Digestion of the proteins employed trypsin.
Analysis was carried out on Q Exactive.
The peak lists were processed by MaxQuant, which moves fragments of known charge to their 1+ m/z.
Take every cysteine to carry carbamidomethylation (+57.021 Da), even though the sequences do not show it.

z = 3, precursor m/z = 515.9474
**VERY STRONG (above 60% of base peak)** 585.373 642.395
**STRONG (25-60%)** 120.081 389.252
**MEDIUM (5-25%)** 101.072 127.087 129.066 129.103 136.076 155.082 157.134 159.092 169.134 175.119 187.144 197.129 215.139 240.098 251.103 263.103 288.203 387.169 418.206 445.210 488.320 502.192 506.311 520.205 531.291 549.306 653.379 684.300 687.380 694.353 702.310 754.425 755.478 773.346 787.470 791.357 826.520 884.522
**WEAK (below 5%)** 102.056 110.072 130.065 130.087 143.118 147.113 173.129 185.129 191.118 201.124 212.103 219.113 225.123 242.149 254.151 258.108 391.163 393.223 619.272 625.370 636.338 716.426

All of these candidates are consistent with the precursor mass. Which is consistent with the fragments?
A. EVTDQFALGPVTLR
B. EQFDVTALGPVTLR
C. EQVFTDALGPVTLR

Final answer: B, EQFDVTALGPVTLR. Count of matched b and y ions: 9 for A, 12 for B and 10 for C.

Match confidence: 0.99
Identified fragments: 585.373 [y5], 642.395 [y6], 120.081 [immonium F], 389.252 [y3], 488.320 [y4], 755.478 [y7], 175.119 [y1], 702.310 [b6-H2O], 240.098 [b2-H2O], 502.192 [b4-H2O], 187.144 [int(TL-CO)], 155.082 [int(GP)], 169.134 [int(PV-CO)], 826.520 [y8], 127.087 [int(GP-CO)], 791.357 [b7], 773.346 [b7-H2O], 197.129 [int(PV)], 387.169 [b3-H2O], 263.103 [int(FD)], 520.205 [b4], 215.139 [int(TL)], 101.072 [immonium Q], 288.203 [y2], 157.134 [int(AL-CO)], 258.108 [b2], 391.163 [int(QFD)], 625.370 [y6-NH3], 173.129 [int(VT-CO)], 201.124 [int(VT)], 254.151 [int(GPV)], 619.272 [b5], 242.149 [int(ALG)], 185.129 [int(AL)], 102.056 [a1]